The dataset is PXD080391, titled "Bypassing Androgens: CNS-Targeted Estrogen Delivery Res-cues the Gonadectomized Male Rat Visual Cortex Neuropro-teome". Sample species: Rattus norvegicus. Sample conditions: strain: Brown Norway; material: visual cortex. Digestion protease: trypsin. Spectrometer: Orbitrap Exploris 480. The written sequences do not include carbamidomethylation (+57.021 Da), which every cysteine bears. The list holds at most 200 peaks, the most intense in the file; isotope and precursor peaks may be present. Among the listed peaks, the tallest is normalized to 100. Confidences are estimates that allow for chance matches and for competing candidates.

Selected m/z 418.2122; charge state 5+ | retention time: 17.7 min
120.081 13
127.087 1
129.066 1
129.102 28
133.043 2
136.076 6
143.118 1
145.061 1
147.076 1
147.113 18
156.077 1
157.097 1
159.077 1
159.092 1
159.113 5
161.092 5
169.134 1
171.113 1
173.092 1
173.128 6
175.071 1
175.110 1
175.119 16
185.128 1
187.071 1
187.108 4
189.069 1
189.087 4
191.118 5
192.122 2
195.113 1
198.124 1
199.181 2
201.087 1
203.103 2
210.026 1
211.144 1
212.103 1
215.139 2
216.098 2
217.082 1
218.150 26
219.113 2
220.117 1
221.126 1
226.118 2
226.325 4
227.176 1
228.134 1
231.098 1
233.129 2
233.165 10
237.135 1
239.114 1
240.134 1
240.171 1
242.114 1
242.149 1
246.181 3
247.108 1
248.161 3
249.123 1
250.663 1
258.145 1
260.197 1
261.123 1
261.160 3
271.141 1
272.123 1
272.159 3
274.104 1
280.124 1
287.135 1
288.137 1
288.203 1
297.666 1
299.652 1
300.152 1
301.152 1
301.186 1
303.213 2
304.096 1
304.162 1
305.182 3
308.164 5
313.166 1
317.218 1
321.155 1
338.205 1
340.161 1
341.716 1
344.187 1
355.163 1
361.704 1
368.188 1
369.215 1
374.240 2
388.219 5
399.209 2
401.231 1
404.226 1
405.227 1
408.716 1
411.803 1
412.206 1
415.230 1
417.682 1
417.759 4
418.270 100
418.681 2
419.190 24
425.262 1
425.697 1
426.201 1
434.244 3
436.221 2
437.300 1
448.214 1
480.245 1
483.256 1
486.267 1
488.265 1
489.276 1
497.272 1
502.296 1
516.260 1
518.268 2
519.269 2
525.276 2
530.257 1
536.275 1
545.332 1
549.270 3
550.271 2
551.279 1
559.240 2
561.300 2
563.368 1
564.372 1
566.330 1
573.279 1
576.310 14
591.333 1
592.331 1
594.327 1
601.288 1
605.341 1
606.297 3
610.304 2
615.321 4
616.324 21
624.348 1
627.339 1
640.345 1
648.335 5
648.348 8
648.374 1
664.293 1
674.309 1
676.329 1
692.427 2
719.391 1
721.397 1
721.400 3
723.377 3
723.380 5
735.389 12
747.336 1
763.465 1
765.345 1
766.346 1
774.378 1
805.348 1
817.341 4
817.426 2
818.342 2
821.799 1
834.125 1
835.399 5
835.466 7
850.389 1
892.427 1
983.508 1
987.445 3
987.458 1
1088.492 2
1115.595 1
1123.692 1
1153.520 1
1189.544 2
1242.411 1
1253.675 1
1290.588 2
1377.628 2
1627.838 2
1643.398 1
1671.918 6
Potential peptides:
1) KKEPQVSTTTHYNHMGTK (very high, 99%)
Explained intensity: 14%
Backbone bonds with an ion: 13 of 17
Protein: Receptor-type tyrosine-protein phosphatase zeta (Ptprz1, Q62656)
Protein positions: 456-473
Organism: Rattus norvegicus
Measured neutral mass: 2086.025 Da
Labelled peaks:
129.102,b2++
136.076,immonium Y
147.113,y1+
240.171,b2-NH3+
242.149,b4++
248.161,y2+
297.666,b5-NH3++
305.182,y3+
340.161,int(TTH)
355.163,int(EPQ)
369.215,b3-NH3+
425.697,y7++
436.221,y4+
483.256,int(KEPQ)
573.279,y5+
594.327,b5-NH3+
850.389,y7+
987.445,y8+
1088.492,y9+
1189.544,y10+
1290.588,y11+
1377.628,y12+